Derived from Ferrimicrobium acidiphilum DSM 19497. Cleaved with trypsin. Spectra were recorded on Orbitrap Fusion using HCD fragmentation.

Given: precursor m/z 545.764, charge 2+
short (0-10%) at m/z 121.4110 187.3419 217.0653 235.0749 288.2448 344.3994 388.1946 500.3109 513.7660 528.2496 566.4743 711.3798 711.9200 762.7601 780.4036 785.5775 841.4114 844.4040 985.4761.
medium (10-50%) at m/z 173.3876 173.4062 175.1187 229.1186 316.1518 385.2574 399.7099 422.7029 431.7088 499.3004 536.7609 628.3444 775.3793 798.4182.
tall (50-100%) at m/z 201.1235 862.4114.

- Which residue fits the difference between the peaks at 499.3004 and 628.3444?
  gap=129.0440; residue=glutamate (E); residue mass=129.0426

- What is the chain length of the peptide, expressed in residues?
  9 residues in total.

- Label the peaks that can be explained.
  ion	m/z
y1 +R	175.12
y3 +PI	385.26
y4 +N	499.30
y5 +E	628.34
y6 +M(ox)	775.38
y6(2+)	388.19
y7 +S	862.41
y7(2+)	431.71
b2 +DL	229.12
b3 +S	316.15
y6-64	711.38
y7-64	798.42
y7-18	844.40
y7-64(2+)	399.71
y7-18(2+)	422.70
a2	201.12
precursor-64(2+)	513.77
precursor-18(2+)	536.76
int(SM(ox)-18)	217.07
int(SM(ox))	235.07

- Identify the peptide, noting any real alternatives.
  DLSM(ox)ENPIR - almost certain, 99%

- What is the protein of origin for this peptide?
  Pup--protein ligase (pafA, A0A0D8FXC5), residues 248 to 256.

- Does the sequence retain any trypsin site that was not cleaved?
  Missed cleavages: none.